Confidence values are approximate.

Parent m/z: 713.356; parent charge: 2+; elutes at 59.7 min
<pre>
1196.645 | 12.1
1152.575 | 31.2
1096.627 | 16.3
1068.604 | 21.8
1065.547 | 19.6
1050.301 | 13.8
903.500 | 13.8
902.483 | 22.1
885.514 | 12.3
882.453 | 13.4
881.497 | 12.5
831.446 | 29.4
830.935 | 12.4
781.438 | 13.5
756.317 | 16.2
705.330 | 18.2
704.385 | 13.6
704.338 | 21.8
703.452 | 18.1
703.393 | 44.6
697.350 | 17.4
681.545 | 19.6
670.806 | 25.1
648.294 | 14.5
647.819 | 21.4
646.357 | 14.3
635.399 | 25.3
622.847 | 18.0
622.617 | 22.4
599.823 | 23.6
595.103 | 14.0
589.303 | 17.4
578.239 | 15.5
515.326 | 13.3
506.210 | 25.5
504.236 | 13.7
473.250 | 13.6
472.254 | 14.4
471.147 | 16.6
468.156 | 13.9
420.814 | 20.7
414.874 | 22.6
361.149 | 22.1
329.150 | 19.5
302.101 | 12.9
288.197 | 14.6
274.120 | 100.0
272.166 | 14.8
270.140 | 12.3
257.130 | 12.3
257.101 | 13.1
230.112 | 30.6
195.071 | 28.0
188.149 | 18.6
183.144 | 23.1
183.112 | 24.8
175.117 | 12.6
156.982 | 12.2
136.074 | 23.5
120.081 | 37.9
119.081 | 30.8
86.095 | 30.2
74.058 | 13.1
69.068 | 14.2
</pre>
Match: IC[+57.0215]SYAQGMNLLR
Assignment confidence: 50%
Alternatives: IC[+57.0215]SYAQGMNLIR, 50%
Observed mass: 1424.697 Da
Peak annotations, taking the likeliest candidate: 86.095 immonium L/I; 136.074 immonium Y; 175.117 y1; 274.120 b2; 288.197 y2; 361.149 b3; 472.254 internal MNLL; 506.210 b4-18; 515.326 y4; 646.357 y5; 648.294 y11-17^2+; 703.393 y6; 704.338 p-18^2+; 831.446 y7; 902.483 y8; 1065.547 y9; 1152.575 y10

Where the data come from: The sample is from Morus alba. Recorded for this sample: material: suspension culture cells; extract: total protein, phenol extraction, tryptic digest. Proteolysis: trypsin. The fragmentation method was CID, and the measurements were made on 6550 iFunnel Q-TOF LC/MS.